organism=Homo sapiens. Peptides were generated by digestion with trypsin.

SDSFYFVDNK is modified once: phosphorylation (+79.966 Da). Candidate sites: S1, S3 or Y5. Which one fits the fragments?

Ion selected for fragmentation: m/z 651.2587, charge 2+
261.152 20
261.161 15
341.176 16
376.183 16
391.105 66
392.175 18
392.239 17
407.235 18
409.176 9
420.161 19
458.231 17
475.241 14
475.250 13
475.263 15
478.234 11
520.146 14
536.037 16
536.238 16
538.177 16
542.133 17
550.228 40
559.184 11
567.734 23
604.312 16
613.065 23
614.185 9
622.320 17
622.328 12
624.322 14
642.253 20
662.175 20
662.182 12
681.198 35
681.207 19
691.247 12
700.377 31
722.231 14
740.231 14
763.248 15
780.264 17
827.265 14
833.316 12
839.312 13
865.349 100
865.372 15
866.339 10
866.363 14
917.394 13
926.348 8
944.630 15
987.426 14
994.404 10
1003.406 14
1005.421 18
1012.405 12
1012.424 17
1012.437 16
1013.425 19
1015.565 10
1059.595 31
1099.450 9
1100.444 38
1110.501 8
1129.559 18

With the modification on Y5 there is a fit to y6 at 865.349 and y7 at 1012.424; with it on S3 there is not. The ion evidence from y8²⁺ at 550.228, y6 at 865.349 and y7 at 1012.424 matches a modified Y5 and not a modification on S1. So it is Y5: SDSFY(ph)FVDNK.

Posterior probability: 0.99
Annotated peaks: y3 376.183, y4 475.250, internal-FY(ph)F 538.177, y8²⁺ 550.228, y5-H2O 604.312, y5 622.320, p-H2O²⁺ 642.253, b5-H2O 662.182, b6 827.265, y6 865.349, y7-H2O 994.404, y7 1012.424, y7 iso1 1013.425, y8 1099.450